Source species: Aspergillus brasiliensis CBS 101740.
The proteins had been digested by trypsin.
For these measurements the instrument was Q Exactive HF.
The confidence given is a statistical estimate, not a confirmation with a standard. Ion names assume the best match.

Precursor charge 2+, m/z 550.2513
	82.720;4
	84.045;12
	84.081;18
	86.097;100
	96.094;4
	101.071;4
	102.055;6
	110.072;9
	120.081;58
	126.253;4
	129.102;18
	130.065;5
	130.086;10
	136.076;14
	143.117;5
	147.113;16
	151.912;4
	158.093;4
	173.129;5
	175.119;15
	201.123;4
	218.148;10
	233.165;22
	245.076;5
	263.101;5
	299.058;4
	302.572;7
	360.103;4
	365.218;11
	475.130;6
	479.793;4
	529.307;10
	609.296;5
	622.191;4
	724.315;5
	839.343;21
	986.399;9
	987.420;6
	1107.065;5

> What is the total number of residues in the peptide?
9 amino acid residues.

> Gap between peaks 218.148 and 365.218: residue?
That is a gap of 147.070, so it matches phenylalanine (F) (residue mass 147.068).

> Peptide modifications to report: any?
No.

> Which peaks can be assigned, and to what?
84.045 is immonium E-18; 84.081 is immonium K-17; 86.097 is immonium L/I; 102.055 is immonium E; 120.081 is immonium F; 129.102 is y1-18; 130.086 is y1-17; 147.113 is y1; 201.123 is y2-17; 218.148 is y2; 233.165 is a2; 245.076 is internal-DE; 263.101 is internal-FD; 360.103 is internal-DDE; 365.218 is y3; 475.130 is internal-DDED; 724.315 is y6; 839.343 is y7

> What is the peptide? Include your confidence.
IFDDEDFAK, firm

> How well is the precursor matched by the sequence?
The mass error is +1.0 ppm, as the calculated m/z is 550.2508.

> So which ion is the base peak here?
m/z 86.097 = immonium L/I; the immonium ion of leucine or isoleucine.

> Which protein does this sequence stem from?
Saccharopine dehydrogenase [NAD(+), L-lysine-forming] (ASPBRDRAFT_51745, A0A1L9UWK4), residues 45 to 53.

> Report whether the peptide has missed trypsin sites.
Missed cleavages: none.